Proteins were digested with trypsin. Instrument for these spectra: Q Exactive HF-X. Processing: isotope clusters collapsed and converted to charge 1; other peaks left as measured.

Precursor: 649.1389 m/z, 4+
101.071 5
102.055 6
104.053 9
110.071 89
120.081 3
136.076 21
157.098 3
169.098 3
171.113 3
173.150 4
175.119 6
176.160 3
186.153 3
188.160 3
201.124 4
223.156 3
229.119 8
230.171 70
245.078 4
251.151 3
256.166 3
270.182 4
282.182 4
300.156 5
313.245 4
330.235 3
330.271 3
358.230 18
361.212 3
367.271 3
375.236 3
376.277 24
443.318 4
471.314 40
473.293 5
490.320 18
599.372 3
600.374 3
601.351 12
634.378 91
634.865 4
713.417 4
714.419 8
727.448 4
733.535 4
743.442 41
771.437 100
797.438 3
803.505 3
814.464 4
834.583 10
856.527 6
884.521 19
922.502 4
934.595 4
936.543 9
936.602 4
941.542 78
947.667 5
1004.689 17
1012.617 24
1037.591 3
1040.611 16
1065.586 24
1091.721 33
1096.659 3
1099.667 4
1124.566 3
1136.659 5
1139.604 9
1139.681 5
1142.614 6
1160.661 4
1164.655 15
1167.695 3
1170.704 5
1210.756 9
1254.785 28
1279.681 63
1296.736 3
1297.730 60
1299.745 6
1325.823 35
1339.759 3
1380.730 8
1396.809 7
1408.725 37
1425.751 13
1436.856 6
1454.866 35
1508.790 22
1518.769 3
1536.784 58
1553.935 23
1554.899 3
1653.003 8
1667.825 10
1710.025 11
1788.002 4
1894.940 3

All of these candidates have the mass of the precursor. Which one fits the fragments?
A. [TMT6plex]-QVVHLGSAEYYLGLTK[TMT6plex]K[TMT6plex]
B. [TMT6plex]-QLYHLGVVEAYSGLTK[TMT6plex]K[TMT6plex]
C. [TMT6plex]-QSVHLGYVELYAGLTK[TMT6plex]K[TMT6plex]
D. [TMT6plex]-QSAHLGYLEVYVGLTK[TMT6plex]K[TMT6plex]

Answer: B

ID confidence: 0.99
Labelled peaks: Imm-Q 101.071 | Imm-E 102.055 | Imm-H 110.071 | Imm-Y 136.076 | internal GV 157.098 | internal LG 171.113 | internal VE-28 201.124 | internal HL-28 223.156 | internal VE 229.119 | tag ion 230.171 | internal HL 251.151 | internal GVV 256.166 | internal LGV 270.182 | internal VEA 300.156 | a1 330.235 | b1 358.230 | y2^2 367.271 | y1 376.277 | a2 443.318 | b2 471.314 | b3 634.378 | b9^2 634.865 | y2 733.535 | a4 743.442 | b4 771.437 | y3 834.583 | a5 856.527 | b5 884.521 | b15-17^2 922.502 | b6 941.542 | y4 947.667 | y5 1004.689 | a7 1012.617 | b7 1040.611 | y6 1091.721 | b8 1139.681 | y7 1254.785 | y8 1325.823 | b10 1339.759 | y9-18 1436.856 | y9 1454.866 | y10 1553.935 | y11 1653.003 | y12 1710.025